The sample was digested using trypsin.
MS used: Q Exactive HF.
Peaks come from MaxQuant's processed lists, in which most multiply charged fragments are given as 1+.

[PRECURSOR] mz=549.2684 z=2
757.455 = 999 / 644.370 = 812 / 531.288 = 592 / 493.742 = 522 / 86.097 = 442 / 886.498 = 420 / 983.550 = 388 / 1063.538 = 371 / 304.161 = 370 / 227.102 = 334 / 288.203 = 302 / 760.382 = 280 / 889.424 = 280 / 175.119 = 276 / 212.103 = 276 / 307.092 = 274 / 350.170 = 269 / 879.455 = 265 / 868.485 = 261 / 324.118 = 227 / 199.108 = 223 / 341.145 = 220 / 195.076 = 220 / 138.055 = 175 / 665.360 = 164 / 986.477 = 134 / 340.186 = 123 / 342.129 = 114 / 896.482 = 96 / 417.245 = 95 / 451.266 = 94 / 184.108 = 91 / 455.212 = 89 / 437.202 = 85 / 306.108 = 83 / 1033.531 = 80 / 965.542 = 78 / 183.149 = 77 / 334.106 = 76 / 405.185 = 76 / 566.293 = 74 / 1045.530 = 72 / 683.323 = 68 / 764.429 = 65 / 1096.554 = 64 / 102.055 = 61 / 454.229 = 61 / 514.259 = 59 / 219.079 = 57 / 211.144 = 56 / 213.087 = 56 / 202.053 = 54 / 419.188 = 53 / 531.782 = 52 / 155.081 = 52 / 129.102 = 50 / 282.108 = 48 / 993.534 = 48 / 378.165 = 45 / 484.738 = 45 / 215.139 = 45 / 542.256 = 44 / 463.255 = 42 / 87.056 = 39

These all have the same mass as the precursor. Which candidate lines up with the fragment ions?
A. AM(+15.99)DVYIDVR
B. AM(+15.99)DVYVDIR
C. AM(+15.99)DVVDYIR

The answer is C. Matched b and y fragment ions: 6 for A, 7 for B and 9 for C.

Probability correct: 99%
Peaks accounted for: {"imm L/I": 86.097, "b2-CH4SO": 155.081, "y1": 175.119, "b2": 219.079, "y2": 288.203, "a3": 306.108, "b3": 334.106, "y3": 451.266, "y4": 566.293, "y5": 665.360, "y6": 764.429, "y7": 879.455}